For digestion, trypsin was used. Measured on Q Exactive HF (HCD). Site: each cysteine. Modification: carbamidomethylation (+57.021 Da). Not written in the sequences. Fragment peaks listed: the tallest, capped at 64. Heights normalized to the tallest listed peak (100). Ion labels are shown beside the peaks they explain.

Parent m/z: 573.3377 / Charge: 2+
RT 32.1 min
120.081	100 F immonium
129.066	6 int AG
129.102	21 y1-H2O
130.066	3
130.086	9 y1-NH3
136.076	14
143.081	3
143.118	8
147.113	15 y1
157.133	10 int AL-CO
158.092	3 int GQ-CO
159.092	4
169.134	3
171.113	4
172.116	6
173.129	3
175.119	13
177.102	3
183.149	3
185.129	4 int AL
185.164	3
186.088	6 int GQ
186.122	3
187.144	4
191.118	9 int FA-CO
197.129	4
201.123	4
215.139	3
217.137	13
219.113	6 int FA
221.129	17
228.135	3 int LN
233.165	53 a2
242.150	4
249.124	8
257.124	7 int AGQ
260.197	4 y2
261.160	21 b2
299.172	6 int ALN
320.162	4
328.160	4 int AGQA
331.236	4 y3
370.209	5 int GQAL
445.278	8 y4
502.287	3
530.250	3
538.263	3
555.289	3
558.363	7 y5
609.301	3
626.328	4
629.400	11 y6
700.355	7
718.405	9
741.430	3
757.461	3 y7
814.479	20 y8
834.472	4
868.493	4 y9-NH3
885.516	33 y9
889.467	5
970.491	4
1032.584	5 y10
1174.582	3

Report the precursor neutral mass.
It is 1144.661 Da, since (m/z − 1.00728) × 2 gives that value.

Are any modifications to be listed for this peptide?
Modifications to report: none.

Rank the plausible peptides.
LFAGQALNALK - 99%

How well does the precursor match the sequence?
Against the calculated m/z of 573.3375, the error is +0.4 ppm.

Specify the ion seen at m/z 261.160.
m/z 261.160 is labelled b2, which refers to the first 2 residues (LF), charge 1+.